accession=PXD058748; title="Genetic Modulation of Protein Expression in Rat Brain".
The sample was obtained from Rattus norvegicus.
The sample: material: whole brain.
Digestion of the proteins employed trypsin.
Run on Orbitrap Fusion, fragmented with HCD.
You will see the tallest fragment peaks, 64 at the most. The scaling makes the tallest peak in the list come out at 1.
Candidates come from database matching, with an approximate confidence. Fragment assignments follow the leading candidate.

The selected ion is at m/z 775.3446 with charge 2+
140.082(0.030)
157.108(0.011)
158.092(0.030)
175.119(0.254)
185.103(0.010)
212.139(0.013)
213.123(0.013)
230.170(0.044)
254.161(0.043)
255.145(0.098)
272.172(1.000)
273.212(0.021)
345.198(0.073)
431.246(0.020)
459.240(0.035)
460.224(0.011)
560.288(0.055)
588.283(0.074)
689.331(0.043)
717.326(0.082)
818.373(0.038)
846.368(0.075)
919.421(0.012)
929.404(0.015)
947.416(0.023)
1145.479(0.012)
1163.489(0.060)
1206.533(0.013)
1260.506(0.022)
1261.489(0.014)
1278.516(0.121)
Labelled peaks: y2 at 272.172, y1 at 175.119, b9 at 1278.516, y2-17 at 255.145, b4 at 717.326, b5 at 846.368, b3 at 588.283, b1 at 345.198, b8 at 1163.489, a3 at 560.288, tag ion at 230.170, a4 at 689.331, y2-18 at 254.161, a5 at 818.373, b2 at 459.240, y1-17 at 158.092, b6 at 947.416, b9-18 at 1260.506, a2 at 431.246, b6-18 at 929.404, b9-17 at 1261.489, b8-18 at 1145.479, a6 at 919.421, y1-18 at 157.108
Putative peptide: [TMT6plex]-DNEEETTDDPR, 99%
Calculated mass: 1548.6743 Da | Mass error: +0.2 ppm | Matched intensity: 95% | Cleavages seen: 9 of 10 | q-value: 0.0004 | From protein: Cell division cycle 5-like protein (Cdc5l, O08837) | Protein positions: 111-121